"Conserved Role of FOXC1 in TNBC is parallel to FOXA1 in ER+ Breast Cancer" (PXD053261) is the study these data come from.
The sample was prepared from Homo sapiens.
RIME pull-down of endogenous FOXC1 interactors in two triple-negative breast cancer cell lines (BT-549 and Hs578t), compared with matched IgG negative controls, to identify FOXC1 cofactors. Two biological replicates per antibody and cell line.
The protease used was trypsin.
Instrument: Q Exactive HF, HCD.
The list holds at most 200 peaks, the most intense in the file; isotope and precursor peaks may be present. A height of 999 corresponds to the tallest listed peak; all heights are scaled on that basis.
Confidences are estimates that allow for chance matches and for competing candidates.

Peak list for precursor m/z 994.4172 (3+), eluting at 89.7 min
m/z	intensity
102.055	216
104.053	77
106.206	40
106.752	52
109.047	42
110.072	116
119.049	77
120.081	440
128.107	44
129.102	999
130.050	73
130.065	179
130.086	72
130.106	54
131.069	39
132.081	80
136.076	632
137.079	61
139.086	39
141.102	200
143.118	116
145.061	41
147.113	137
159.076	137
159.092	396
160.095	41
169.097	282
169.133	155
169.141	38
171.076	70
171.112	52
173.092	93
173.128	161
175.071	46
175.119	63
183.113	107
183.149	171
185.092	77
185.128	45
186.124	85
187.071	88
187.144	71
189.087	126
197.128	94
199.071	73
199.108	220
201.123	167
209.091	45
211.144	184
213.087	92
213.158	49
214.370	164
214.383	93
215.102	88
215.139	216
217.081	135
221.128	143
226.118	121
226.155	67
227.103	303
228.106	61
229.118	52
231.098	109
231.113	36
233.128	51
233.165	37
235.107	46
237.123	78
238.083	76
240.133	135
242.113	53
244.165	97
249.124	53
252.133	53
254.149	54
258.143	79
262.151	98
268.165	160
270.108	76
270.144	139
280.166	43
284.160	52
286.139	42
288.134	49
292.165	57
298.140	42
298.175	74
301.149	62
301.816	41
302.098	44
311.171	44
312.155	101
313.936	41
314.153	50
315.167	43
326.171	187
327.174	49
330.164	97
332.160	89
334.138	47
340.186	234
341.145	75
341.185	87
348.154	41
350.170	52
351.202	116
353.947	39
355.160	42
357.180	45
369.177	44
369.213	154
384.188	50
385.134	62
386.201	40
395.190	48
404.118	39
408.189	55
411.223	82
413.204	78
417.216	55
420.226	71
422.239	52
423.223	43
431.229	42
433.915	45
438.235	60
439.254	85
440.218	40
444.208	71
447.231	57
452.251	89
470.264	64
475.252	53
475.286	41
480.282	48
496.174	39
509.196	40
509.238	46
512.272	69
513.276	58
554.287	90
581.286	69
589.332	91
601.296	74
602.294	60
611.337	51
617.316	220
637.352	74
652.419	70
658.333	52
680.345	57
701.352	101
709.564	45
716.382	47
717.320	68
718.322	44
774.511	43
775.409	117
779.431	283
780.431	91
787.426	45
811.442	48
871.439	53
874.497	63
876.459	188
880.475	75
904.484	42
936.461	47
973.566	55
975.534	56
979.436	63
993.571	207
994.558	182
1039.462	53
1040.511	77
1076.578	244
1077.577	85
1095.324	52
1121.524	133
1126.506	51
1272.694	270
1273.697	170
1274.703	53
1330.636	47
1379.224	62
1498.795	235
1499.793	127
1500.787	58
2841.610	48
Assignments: y1-H2O 129.102, immonium F 120.081, immonium E 102.055, a1 173.128, b3 369.213, y1 147.113, b3-H2O 351.202, b4-H2O 452.251, b2 298.175, y1-NH3 130.086, b4 470.264, b9-H2O 979.436, b5++ 284.160, b10 1126.506, b6-NH3++ 311.171, b2-H2O 280.166
Call: K(+72.02)PATPAEDDEDDDIDLFGSDNEEEDK 0.40
Neutral mass: 2980.230 Da